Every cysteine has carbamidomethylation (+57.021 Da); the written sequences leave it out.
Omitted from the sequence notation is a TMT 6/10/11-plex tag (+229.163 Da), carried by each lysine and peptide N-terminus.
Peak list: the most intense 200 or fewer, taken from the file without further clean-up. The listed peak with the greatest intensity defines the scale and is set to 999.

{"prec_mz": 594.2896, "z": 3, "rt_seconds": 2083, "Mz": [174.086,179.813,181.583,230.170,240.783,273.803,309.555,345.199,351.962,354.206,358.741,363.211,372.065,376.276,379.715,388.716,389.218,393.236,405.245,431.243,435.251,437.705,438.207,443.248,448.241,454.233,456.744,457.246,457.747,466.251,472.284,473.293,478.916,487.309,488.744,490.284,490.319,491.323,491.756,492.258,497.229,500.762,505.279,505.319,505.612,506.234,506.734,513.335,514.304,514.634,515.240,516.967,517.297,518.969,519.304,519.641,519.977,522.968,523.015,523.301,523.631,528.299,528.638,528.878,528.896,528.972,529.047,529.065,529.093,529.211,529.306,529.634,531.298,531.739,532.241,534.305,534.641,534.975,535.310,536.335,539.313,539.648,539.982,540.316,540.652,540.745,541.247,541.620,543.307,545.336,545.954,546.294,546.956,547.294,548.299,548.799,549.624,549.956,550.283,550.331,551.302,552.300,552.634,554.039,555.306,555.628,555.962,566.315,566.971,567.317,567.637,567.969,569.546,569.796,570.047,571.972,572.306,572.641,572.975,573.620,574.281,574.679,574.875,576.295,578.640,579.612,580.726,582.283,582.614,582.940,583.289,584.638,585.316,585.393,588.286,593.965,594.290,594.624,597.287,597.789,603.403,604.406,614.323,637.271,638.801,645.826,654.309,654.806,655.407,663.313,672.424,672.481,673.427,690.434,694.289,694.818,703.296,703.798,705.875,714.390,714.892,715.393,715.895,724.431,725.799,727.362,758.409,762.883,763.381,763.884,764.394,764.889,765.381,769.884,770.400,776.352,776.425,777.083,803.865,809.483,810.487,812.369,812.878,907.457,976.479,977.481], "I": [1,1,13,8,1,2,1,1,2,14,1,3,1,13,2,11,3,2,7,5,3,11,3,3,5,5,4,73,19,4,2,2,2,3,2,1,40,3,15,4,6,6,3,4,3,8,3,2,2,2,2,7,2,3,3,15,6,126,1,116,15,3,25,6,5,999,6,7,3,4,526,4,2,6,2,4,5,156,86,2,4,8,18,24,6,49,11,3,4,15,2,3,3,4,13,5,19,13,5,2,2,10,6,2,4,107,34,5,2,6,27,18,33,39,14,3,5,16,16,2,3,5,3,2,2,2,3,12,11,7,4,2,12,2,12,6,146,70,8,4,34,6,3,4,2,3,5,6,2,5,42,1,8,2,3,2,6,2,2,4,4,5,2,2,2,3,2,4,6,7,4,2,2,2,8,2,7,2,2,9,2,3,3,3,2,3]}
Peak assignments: 230.170 -> intact tag | 345.199 -> b(4)-H2O++ | 354.206 -> b(4)++ | 376.276 -> y(1) | 388.716 -> b(5)-H3PO4++ | 389.218 -> b(5)-H3PO4++ M+1 | 393.236 -> b(1) | 405.245 -> y(5)-H3PO4++ | 437.705 -> b(5)++ | 438.207 -> b(5)++ M+1 | 454.233 -> y(5)++ | 457.246 -> b(6)-H3PO4++ | 457.747 -> b(6)-H3PO4++ M+1 | 473.293 -> y(2)-NH3 | 488.744 -> y(6)-H3PO4++ | 490.319 -> y(2) | 491.323 -> y(2) M+1 | 497.229 -> b(6)-H2O++ | 506.234 -> b(6)++ | 506.734 -> b(6)++ M+1 | 540.745 -> b(7)-H3PO4++ | 541.247 -> b(7)-H3PO4++ M+1 | 551.302 -> b(3) | 580.726 -> b(7)-H2O++ | 585.393 -> y(3)-H2O | 588.286 -> p-H2O+++ | 594.290 -> p+++ | 594.624 -> p+++ M+1 | 597.287 -> b(8)-H3PO4++ | 597.789 -> b(8)-H3PO4++ M+1 | 603.403 -> y(3) | 604.406 -> y(3) M+1 | 637.271 -> b(8)-H2O++ | 645.826 -> y(9)-H3PO4++ | 654.309 -> b(9)-H3PO4++ | 654.806 -> b(9)-H3PO4++ M+1 | 672.424 -> y(4)-H3PO4 | 673.427 -> y(4)-H3PO4 M+1 | 694.289 -> b(9)-H2O++ | 694.818 -> y(9)++ | 703.296 -> b(9)++ | 703.798 -> b(9)++ M+1 | 770.400 -> y(4) | 776.425 -> b(5)-H3PO4 | 809.483 -> y(5)-H3PO4 | 810.487 -> y(5)-H3PO4 M+1 | 907.457 -> y(5) | 976.479 -> y(6)-H3PO4 | 977.481 -> y(6)-H3PO4 M+1
Candidate: YGTRS[+79.9663]HS[+79.9663]INK
Match probability: 0.90
Also possible: YGT[+79.9663]RSHS[+79.9663]INK (confidence 0.05)
Mods: phosphorylation on S5 and phosphorylation on S7 | Mass error: -0.4 ppm | Intensity explained: 19% | Cleavages seen: 8 of 9 | Protein's organism: Plasmodium falciparum | Observed mass: 1779.847 Da | Order taken from the database: G2-T3

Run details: Biological source: Plasmodium falciparum 3D7. Experimental condition: strain: 3D7 DiCre PP7-HA:loxP; material: schizonts (saponin-lysed parasite pellet); medium: RPMI 1640 with Albumax II in human erythrocytes; extract: SMOAC phosphopeptide enrichment, basic reversed-phase fractionation; tmt channels: vehicle (DMSO) vs rapamycin-induced PP7 disruption, 5 each; fraction: fraction 4. Proteolysis: trypsin. Spectra were recorded on Orbitrap Eclipse using CID fragmentation.